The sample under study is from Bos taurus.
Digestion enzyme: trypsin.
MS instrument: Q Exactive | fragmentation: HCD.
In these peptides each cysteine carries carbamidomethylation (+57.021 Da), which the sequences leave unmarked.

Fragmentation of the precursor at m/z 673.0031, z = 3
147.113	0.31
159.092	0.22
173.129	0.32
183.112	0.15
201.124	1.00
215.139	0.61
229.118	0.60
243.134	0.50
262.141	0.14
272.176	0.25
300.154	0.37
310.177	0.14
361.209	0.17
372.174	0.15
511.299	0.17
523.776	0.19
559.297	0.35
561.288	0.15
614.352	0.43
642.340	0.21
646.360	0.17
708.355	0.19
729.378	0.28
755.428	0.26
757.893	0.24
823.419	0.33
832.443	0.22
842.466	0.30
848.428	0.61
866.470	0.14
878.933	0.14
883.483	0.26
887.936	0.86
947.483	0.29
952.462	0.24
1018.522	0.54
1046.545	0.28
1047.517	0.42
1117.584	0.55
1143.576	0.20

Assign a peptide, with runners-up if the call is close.
#1 LEEMVNRLDQEVAEVDK: 0.99

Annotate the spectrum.
147.113 -> y1, 215.139 -> a2, 243.134 -> b2, 262.141 -> y2, 300.154 -> internal-EVA, 361.209 -> y3, 372.174 -> b3, 561.288 -> y5, 642.340 -> y6-H2O, 708.355 -> y12(2+), 757.893 -> y13(2+), 823.419 -> y14(2+), 878.933 -> y15-H2O(2+), 887.936 -> y15(2+), 952.462 -> y16(2+)